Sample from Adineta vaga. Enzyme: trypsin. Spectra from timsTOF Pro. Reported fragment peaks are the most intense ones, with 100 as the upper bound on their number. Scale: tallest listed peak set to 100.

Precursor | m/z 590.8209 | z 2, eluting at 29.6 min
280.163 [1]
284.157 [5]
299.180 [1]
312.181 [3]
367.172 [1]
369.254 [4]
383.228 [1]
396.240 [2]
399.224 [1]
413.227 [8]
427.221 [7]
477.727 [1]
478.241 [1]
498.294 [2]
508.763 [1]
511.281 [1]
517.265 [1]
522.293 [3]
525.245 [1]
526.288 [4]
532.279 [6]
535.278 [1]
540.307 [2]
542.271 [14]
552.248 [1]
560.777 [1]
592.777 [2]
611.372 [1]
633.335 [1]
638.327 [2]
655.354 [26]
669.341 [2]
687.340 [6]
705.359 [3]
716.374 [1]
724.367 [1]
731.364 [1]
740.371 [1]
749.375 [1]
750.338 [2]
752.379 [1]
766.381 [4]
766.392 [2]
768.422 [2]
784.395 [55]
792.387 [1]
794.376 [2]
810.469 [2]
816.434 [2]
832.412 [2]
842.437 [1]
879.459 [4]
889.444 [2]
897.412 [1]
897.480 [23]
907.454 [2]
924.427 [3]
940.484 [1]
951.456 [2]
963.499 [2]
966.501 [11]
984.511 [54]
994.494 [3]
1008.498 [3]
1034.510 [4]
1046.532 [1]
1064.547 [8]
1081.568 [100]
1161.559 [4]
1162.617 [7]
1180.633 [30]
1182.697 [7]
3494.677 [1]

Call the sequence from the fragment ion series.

Converting the precursor at m/z 590.8209 (2+) to neutral mass gives 1179.627 Da.

Start at 19.018 (water plus a proton) and follow the y series from the C-terminus:
y2 312.181: +293.163 = tentatively H + R, order unknown
y3 413.227: +101.046 = T
y4 542.271: +129.044 = E
y5 655.354: +113.083 = L/I
y6 784.395: +129.041 = E
y7 897.480: +113.085 = L/I
y8 984.511: +87.031 = S
y9 1081.568: +97.057 = P
Spacing between the final y ion and MH+: 99.07 = V

b ions, from the N-terminus, starting at a proton (1.007):
b ion 284.157: +283.150 = tentatively P + W, order unknown
b ion 526.288: +242.131 = tentatively E + L/I, or K + N, order unknown
b ion 768.422: +242.134 = tentatively E + L/I, or K + N, order unknown
Going from the last b ion to the whole peptide (MH+ minus water): 394.20 = a gap (residues unknown)

So far the sequence reads VPSLELET<gap 293.163>, with masses in place of the unread parts. Read L as L or I.

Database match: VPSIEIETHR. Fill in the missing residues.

293.163 Da is HR, whose residues add up to 293.160.
Peptide mass: 1179.625 Da (calculated).

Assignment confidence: 0.99
Peaks accounted for: 284.157 b3, 312.181 y2, 413.227 y3, 427.221 PSIE internal, 498.294 a5, 525.245 y4-NH3, 526.288 b5, 532.279 y9-H2O^2, 540.307 PSIEI internal, 542.271 y4, 638.327 y5-NH3, 655.354 y5, 766.381 y6-H2O, 768.422 b7, 784.395 y6, 879.459 y7-H2O, 897.480 y7, 966.501 y8-H2O, 984.511 y8, 1064.547 y9-NH3, 1081.568 y9, 1180.633 prec